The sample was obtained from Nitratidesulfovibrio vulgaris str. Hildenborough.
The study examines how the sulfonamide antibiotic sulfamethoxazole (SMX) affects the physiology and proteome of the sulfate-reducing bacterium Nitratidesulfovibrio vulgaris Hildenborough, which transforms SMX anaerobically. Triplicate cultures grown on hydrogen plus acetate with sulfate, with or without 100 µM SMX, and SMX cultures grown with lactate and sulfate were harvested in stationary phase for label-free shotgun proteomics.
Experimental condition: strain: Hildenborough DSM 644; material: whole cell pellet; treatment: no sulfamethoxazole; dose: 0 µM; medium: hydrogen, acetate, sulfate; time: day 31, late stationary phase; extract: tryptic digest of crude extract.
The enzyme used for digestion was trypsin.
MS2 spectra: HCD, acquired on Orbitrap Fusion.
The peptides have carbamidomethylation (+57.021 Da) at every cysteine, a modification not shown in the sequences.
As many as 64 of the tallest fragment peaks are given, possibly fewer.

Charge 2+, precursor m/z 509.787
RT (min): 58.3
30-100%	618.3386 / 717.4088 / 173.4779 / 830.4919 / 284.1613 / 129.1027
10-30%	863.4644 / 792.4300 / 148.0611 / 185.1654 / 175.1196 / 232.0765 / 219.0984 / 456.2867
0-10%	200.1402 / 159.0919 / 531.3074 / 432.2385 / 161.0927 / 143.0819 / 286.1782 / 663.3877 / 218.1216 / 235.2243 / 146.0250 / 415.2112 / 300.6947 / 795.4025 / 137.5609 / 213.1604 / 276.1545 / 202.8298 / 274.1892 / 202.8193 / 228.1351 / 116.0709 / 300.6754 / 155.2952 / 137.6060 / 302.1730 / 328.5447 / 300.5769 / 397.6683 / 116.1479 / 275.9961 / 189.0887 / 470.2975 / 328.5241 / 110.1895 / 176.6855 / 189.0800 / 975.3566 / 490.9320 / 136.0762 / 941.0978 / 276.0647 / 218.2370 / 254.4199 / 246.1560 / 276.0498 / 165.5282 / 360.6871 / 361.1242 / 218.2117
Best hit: STIVSVWAR (firm)
PTMs: none; Chemical formula: C46H75N13O13; Monoisotopic mass: 1017.5607 Da; Cleavages seen: 7 of 8; Protein match: Enolase (eno, Q72F92); Protein positions: 2-10; Species: Nitratidesulfovibrio vulgaris; Precursor neutral mass: 1017.559 Da; Order not fixed by the main ion series: S1-T2
Fragment ions:
159.0919  Imm-W
161.0927  a2
175.1196  y1
185.1654  IV-CO internal
189.0887  b2
213.1604  IV internal
246.1560  y2
284.1613  b3-H2O
286.1782  VSV internal
302.1730  b3
415.2112  y3-NH3
432.2385  y3
531.3074  y4
618.3386  y5
717.4088  y6
830.4919  y7